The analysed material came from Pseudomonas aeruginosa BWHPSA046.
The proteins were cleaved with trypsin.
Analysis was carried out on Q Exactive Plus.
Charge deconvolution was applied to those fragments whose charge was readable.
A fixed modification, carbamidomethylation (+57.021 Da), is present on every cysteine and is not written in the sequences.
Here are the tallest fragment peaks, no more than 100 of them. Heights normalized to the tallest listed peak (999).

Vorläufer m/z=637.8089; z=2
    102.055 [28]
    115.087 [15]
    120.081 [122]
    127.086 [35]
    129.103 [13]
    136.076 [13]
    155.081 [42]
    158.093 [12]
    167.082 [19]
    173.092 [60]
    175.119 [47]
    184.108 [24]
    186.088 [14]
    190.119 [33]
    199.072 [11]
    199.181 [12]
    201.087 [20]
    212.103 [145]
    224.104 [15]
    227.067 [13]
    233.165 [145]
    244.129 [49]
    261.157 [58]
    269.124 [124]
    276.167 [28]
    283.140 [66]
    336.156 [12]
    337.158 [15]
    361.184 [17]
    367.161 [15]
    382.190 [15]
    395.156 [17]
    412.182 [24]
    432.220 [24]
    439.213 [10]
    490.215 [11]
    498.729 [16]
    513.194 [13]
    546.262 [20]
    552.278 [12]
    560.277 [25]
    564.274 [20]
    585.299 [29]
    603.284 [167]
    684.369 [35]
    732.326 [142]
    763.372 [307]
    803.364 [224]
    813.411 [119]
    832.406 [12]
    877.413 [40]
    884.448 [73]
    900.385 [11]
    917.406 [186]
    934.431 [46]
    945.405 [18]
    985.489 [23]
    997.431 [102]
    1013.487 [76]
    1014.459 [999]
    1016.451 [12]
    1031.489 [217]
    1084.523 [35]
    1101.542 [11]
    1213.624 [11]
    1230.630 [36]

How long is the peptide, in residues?
Residues: 12.

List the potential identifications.
FLPNAEGNAGER
Confidence: 0.99

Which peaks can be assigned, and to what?
175.119: y1; 361.184: y3; 432.220: y4; 546.262: y5; 603.284: y6; 732.326: y7; 803.364: y8; 917.406: y9; 1014.459: y10; 564.274: y11^2; 261.157: b2; 158.093: y1-NH3; 900.385: y9-NH3; 997.431: y10-NH3; 498.729: y10-H2O^2; 233.165: a2; 173.092: int. AE-CO; 184.108: int. PN-CO; 186.088: int. NA; 201.087: int. AE; 212.103: int. PN; 283.140: int. PNA; 412.182: int. PNAE; 102.055: imm E; 120.081: imm F

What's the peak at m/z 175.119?
At m/z 175.119: y1, corresponding to the last residue (R), charge 1+.

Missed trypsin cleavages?
It has none.

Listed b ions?
b2.

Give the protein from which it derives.
3-methylmercaptopropionyl-CoA dehydrogenase (mmgC_4, A0A072ZR57), residues 235 to 246; the same sequence is also encoded elsewhere (other genes: 3).